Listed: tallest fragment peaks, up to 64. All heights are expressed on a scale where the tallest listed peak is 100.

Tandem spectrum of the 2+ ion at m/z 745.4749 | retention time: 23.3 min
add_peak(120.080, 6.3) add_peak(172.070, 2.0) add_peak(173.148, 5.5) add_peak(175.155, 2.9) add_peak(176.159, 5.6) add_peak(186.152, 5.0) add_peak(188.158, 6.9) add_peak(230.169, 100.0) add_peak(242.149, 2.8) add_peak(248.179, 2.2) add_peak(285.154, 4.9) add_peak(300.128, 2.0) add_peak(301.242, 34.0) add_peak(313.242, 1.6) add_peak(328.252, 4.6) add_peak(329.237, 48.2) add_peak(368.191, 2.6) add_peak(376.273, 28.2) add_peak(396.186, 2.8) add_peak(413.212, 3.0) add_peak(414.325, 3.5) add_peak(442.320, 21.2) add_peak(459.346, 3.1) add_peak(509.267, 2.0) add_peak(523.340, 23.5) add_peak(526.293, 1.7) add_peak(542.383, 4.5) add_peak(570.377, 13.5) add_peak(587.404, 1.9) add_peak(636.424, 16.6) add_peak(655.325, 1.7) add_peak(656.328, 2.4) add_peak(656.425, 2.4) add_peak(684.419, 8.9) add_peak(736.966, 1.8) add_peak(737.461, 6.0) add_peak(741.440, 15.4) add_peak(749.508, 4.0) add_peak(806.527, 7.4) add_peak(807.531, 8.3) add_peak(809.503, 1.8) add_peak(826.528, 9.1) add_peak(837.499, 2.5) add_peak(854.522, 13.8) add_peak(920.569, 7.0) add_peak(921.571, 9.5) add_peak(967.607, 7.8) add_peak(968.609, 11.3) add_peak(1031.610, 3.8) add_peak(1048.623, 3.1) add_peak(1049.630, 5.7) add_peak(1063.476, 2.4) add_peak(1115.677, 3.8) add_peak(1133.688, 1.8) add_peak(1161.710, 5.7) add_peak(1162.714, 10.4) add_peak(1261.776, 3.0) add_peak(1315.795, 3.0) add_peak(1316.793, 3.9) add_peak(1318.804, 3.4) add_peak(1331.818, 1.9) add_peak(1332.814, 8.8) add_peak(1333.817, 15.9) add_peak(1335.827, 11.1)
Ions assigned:
376.27  y1
523.34  y2
636.42  y3
749.51  y4
806.53  y5
920.57  y6
1048.62  y7
1161.71  y8
329.24  b1
442.32  b2
570.38  b3
684.42  b4
741.44  b5
854.52  b6
967.61  b7
1031.61  y7-NH3
837.50  b6-NH3
301.24  a1
414.33  a2
542.38  a3
656.43  a4
826.53  a6
736.97  parent-NH3++
172.07  int(NG)
242.15  int(LQ)
285.15  int(NGL)
300.13  int(QNG)
413.21  int(LQNG)
120.08  immonium F
230.17  intact tag
Interpretation: (tmt)-VLQNGLLFK(tmt) (confidence 95%); alternatively (tmt)-VIQNGILFK(tmt) (confidence 5%)
I/L variants: identical fragment masses.
Modifications: a TMT 6/10/11-plex tag on the N-terminus and a TMT 6/10/11-plex tag on K9 | Molecular formula: C65[13C]8H122N14[15N]2O16

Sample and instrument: The peptides result from digestion with trypsin. Fragmented by HCD.